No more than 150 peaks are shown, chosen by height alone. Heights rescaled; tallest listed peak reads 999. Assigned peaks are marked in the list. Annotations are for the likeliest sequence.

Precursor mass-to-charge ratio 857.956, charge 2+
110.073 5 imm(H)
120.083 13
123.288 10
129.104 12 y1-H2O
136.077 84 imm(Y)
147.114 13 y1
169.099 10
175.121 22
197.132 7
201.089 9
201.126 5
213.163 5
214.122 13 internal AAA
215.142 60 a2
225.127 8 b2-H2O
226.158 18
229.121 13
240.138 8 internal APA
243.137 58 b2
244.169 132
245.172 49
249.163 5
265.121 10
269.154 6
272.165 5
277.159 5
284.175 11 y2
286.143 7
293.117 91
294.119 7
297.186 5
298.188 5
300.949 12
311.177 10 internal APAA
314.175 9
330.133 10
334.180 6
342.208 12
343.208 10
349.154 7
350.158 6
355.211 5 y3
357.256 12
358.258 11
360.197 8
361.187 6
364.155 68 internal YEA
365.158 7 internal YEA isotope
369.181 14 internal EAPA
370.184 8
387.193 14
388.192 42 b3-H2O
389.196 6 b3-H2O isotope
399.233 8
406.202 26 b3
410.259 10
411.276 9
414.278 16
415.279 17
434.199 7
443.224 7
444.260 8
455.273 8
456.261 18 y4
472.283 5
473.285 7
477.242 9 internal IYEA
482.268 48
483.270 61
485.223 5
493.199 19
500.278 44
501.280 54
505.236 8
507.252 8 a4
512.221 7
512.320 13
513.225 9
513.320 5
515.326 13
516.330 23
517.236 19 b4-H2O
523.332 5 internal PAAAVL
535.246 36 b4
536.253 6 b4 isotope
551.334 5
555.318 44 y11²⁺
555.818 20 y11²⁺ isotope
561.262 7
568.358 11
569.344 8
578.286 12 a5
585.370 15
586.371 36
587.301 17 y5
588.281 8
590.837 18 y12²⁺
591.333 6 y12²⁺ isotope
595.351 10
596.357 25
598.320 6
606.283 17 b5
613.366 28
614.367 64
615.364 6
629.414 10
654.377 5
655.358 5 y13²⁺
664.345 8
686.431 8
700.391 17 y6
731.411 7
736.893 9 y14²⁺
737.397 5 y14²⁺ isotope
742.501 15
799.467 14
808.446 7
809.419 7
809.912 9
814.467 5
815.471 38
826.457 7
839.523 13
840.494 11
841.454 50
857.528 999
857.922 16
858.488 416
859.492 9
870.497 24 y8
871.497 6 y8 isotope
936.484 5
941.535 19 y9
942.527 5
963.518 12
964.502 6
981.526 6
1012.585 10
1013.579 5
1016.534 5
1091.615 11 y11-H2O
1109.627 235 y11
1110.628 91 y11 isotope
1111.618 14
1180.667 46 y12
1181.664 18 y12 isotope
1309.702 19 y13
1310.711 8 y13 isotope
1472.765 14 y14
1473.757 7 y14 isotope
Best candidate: EIYEAPAAAVLMTAHK
Probability: 0.99
Modified residues: none; Elemental formula: C77H123N19O23S; Calculated mass: 1713.8760 Da; Intensity explained: 29%; Backbone bonds with an ion: 12 of 15; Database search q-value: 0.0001; Organism: Leuconostoc gasicomitatum; Precursor neutral mass: 1713.897 Da; Order not fixed by the main ion series: E1-I2, P6-A7, A9-V10

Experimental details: The sample: material: bacterial cells; medium: meat simulation medium; time: exponential growth phase. Digested with trypsin. Tandem mass spectra were obtained on Q Exactive HF-X by means of HCD fragmentation.